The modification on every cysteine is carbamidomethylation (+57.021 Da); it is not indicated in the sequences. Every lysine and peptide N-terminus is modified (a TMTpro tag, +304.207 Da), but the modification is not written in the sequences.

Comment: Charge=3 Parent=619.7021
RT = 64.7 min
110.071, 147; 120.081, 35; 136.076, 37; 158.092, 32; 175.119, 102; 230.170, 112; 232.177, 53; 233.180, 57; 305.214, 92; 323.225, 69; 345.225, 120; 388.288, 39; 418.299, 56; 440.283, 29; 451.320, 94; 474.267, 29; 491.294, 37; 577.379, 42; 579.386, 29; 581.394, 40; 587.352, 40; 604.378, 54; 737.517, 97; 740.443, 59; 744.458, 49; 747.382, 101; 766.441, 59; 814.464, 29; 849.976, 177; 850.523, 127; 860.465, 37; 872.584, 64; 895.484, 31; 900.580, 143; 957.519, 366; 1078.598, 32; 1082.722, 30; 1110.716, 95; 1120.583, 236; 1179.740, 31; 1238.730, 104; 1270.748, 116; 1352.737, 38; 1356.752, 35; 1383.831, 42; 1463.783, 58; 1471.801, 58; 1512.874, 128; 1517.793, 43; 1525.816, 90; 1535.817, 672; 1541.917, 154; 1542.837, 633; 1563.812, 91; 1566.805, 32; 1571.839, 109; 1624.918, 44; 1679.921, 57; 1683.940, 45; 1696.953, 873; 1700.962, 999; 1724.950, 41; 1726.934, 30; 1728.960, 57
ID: KYPICIELGR 0.99
Formula: C72[13C]14H143N17[15N]4O21S | Precursor error: +0.3 ppm | Bond coverage: 8 of 9 | Protein: Testis expressed 2 (Tex2, G3V9L1) | Protein positions: 626-635 | Neutral mass: 1856.084 Da | Order taken from the database: L8-G9
Annotation: y1 at 175.12, y3 at 345.23, y4 at 474.27, y5 at 587.35, y6 at 747.38, y7 at 860.47, y8 at 957.52, y9 at 1120.58, b1 at 737.52, b2 at 900.58, b4 at 1110.72, b5 at 1270.75, b6 at 1383.83, b7 at 1512.87, y1-NH3 at 158.09, a2 at 872.58, a4 at 1082.72, Imm-Y at 136.08, whole tag at 305.21

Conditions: Derived from Rattus norvegicus. Conditions of this sample: material: hippocampus; time: aged (70 weeks old at start); tmt mix: ethanol gavage and water gavage rats; fraction: 5. The peptides result from digestion with trypsin. What were the spectra measured on? Q Exactive HF.